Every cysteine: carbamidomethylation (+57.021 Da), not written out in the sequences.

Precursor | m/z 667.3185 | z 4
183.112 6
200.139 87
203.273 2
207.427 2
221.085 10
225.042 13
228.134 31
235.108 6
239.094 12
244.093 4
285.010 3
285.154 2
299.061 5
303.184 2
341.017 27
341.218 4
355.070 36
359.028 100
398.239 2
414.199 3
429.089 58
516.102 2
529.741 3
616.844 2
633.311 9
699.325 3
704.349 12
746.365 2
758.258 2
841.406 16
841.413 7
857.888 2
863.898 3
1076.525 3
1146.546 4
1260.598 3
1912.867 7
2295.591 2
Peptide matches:
1. NILGINEWEEAHNAAYHAMQAAGR, highly likely
Formula: C115H172N36O36S
Theoretical neutral mass: 2665.2456 Da
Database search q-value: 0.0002
Taxon: Nitrososphaera viennensis
Measured neutral mass: 2665.245 Da
Stretches of unproven order: N1-I2, I5-E7, E9-A11, A14-Y16, M19-R24
Labelled peaks:
200.139	a2+
228.134	b2+
285.154	internal GIN
341.218	b3+
398.239	b4+
414.199	internal GINE
529.741	y10-NH3++
633.311	y6+
699.325	y13++
704.349	y7+
841.413	y8+
863.898	y16++
1146.546	y11+
1260.598	y12+
1912.867	y17+

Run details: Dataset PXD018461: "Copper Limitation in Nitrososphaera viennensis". The sample was sourced from Nitrososphaera viennensis EN76. Conditions of this sample: strain: EN76; material: cells; treatment: copper limitation (TETA chelator); time: 13 days; extract: TRIzol protein extract. The digesting enzyme was trypsin. Measurements were performed with Q Exactive Plus as the instrument. Charge deconvolution was applied to those fragments whose charge was readable.